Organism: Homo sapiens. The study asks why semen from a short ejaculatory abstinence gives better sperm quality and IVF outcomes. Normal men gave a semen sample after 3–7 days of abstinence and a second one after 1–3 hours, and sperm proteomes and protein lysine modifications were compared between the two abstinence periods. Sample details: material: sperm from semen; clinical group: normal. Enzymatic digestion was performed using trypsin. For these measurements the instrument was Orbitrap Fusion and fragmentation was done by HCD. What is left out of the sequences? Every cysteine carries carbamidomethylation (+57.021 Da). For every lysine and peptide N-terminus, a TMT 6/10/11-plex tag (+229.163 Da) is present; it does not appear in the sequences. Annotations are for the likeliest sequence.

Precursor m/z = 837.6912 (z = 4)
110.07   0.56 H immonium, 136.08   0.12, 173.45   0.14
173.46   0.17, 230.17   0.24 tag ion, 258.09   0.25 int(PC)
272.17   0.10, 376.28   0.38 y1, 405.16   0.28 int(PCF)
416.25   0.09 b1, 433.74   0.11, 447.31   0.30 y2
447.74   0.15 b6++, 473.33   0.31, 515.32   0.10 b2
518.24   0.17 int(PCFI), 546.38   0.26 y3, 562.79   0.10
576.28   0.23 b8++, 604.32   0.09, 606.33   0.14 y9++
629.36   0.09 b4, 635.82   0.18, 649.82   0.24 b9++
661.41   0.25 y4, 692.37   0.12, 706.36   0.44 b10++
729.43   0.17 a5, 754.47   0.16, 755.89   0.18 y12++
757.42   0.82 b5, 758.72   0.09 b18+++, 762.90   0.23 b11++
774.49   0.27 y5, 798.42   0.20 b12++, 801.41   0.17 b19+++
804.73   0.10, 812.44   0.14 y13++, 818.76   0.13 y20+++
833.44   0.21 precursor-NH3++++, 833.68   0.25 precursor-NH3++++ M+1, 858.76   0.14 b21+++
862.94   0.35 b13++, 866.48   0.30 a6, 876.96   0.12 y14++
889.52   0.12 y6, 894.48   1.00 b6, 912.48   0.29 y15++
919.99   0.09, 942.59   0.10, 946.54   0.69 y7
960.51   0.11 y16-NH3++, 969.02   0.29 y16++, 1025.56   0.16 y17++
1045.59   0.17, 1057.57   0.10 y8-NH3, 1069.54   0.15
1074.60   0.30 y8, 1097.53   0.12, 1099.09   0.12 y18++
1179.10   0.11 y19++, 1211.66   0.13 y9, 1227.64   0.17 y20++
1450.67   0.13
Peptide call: WVGGQHPCFIIAEIGQNHQGDLDVAK (0.99)
Calculated mass: 3346.7287 Da
Explained intensity: 82%
Backbone bonds with an ion: 22 of 25
Source protein: N-acetylneuraminate-9-phosphate synthase (NANS, Q9NR45)
Position in protein: 12-37
Taxon: Homo sapiens
Neutral mass: 3346.736 Da
Residues the ladder does not order: G15-N17